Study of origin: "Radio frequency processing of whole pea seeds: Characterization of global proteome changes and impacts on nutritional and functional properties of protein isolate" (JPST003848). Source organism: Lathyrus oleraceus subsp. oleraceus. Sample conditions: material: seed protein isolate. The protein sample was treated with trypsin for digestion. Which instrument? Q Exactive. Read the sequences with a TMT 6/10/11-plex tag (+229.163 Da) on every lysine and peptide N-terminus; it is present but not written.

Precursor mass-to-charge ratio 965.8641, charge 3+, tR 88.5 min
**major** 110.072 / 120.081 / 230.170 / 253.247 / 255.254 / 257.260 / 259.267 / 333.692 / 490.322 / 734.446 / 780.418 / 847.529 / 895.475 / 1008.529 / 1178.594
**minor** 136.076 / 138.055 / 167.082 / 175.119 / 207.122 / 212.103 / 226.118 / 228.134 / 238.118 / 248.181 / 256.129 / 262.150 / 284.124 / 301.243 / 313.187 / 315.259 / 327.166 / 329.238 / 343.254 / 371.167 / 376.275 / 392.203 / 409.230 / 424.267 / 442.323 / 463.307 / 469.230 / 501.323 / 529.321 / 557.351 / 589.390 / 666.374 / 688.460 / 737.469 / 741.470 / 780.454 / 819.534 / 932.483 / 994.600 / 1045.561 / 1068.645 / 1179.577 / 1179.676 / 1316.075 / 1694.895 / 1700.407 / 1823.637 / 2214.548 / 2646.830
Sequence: LFPFLFGQPSAALVPADSTNALPHR
Match confidence: fairly high
Competing matches: none
Modifications: only the fixed ones; Chemical formula: C133[13C]4H208N33[15N]O35; Mass error: +2.0 ppm; From protein: Pyrophosphate--fructose 6-phosphate 1-phosphotransferase subunit beta (PFP-BETA, A0A9D5BNP3); Neutral mass: 2894.570 Da; Residues whose order the peaks leave open: P3-F4, G7-Q8, P9-V14, P15-D17, S18-L22, P23-H24
Identified fragments:
- imm. H, 110.072
- imm. F, 120.081
- y1, 175.119
- tag ion, 230.170
- int(PSA-H2O), 238.118
- int(PSA), 256.129
- int(PAD), 284.124
- a1, 315.259
- int(PSAA), 327.166
- b1, 343.254
- y3-NH3, 392.203
- y3, 409.230
- b2, 490.322
- b4, 734.446
- a5, 819.534
- b5, 847.529
- y8, 895.475
- b6, 994.600
- y11, 1178.594
- b8, 1179.676